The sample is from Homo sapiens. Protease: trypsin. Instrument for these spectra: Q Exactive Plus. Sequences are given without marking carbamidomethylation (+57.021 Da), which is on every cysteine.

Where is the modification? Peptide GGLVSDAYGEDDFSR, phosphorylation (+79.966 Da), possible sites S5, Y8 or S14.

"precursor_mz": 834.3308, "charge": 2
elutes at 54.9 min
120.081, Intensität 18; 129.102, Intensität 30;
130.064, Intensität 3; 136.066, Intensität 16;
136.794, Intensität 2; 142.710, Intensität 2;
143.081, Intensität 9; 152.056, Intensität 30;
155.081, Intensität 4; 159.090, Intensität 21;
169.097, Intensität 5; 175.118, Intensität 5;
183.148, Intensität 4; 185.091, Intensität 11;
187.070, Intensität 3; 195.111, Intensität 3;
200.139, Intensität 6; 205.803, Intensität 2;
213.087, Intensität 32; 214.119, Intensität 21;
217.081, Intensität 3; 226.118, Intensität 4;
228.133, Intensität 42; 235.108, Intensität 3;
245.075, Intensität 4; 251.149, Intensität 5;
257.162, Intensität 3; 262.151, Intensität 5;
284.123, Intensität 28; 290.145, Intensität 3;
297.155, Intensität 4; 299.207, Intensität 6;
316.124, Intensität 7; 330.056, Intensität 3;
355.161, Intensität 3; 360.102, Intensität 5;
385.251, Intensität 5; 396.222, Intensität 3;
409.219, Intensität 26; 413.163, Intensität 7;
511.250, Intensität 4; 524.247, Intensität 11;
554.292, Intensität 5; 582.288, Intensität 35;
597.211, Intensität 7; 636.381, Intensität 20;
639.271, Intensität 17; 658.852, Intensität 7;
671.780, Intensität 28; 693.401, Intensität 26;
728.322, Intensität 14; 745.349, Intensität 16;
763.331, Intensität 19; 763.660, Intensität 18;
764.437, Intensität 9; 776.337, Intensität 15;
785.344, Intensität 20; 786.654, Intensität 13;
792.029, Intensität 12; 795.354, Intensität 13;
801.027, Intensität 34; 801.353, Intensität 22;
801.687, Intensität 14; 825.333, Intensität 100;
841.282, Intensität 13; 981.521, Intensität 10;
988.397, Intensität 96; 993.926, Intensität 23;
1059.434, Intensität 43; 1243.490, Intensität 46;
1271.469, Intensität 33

With the modification at S5, the peptide reads GGLVS(+79.97)DAYGEDDFSR. The modification must be on S5, not on Y8, to fit y8 at 988.397 and y9 at 1059.434. Ion(s) y3 at 409.219, y8 at 988.397 and y9 at 1059.434: match for S5, no match for S14.

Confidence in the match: high
Labelled peaks: 175.12: y1 +R, 262.15: y2 +S, 409.22: y3 +F, 524.25: y4 +D, 639.27: y5 +D, 825.33: y7 +GE, 988.40: y8 +Y, 1059.43: y9 +A, 228.13: b3 +GGL, 1243.49: y11-H3PO4, 671.78: y12-H3PO4^2, 728.32: y13-H3PO4^2, 396.22: b5-H3PO4, 511.25: b6-H3PO4, 582.29: b7-H3PO4, 745.35: b8-H3PO4, 200.14: a3, 785.34: precursor-H3PO4^2, 187.07: int DA, 217.08: int ED-CO, 235.11: int AY, 245.08: int ED, 360.10: int EDD, 120.08: F immonium